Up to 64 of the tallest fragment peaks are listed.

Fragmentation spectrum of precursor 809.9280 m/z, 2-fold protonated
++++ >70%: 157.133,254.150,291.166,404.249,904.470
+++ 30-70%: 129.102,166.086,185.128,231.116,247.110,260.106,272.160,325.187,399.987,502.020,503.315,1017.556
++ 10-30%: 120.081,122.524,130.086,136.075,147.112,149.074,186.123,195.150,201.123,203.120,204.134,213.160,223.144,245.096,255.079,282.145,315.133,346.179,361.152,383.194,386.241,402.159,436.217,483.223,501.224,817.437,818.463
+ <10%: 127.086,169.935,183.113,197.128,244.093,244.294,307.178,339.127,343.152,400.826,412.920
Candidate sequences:
1. ALSAMQLSAQDVLSGK - very high
Modifications: none
Formula: C68H119N19O24S
Monoisotopic mass: 1617.8396 Da
Precursor error: +1.1 ppm
Intensity explained: 61%
Backbone bonds with an ion: 10 of 15
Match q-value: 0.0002
From protein: Divalent metal cation transporter MntH (mntH, A0A0B6AX79)
Position in protein: 9-24
Organism: Priestia megaterium
Order not shown by the fragments: A1-L2, A4-Q6, A9-D11
Assignments: y_1 at 147.112 | y_2 at 204.134 | y_3 at 291.166 | y_4 at 404.249 | y_5 at 503.315 | y_8 at 817.437 | y_9 at 904.470 | y_10 at 1017.556 | b_2 at 185.128 | b_3 at 272.160 | y_1-H2O at 129.102 | y_1-NH3 at 130.086 | y_2-H2O at 186.123 | y_4-H2O at 386.241 | b_3-H2O at 254.150 | b_4-H2O at 325.187 | a_2 at 157.133 | int. LS-H2O at 183.113 | int. LS at 201.123 | int. VL at 213.160 | int. QD at 244.093 | int. MQ at 260.106 | int. SAQD at 402.159

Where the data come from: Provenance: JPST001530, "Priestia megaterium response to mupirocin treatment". Origin (species): Priestia megaterium NBRC 15308 = ATCC 14581. Recorded for this sample: strain: NBRC 15308 (ATCC 14581). Enzyme used for proteolysis: trypsin. The measurements were made on Q Exactive.